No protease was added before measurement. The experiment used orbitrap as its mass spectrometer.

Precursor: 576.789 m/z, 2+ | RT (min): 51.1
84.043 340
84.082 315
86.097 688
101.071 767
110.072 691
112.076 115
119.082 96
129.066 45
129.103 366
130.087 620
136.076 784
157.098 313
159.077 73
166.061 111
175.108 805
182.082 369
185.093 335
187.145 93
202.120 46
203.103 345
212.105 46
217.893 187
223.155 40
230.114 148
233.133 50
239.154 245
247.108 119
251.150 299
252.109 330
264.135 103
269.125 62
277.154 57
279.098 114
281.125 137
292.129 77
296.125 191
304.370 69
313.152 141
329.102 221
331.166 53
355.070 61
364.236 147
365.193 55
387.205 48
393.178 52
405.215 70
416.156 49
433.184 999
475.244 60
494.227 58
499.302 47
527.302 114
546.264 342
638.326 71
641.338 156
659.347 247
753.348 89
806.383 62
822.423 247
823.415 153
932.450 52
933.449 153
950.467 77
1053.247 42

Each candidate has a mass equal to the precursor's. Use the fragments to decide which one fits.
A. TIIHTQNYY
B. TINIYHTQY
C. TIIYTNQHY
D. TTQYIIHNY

The answer is D. Matched b and y ions per candidate: 1 for A, 1 for B, 2 for C and 10 for D.

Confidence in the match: near certain, 99%
Annotated peaks: 86.097 [imm(L/I)]; 101.071 [imm(Q)]; 110.072 [imm(H)]; 136.076 [imm(Y)]; 175.108 [a2]; 182.082 [y1]; 185.093 [b2-H2O]; 202.120 [int TQ-CO]; 203.103 [b2]; 212.105 [int TQ-H2O]; 223.155 [int IH-CO]; 230.114 [int TQ]; 251.150 [int IH]; 252.109 [int HN]; 264.135 [int QY-CO]; 277.154 [int YI]; 279.098 [y2-NH3]; 292.129 [int QY]; 296.125 [y2]; 313.152 [b3-H2O]; 331.166 [b3]; 364.236 [int IIH]; 365.193 [int IHN]; 393.178 [int TQY]; 405.215 [int QYI]; 416.156 [y3-NH3]; 433.184 [y3]; 494.227 [b4]; 527.302 [int YIIH]; 546.264 [y4]; 659.347 [y5]; 822.423 [y6]; 933.449 [y7-NH3]; 950.467 [y7]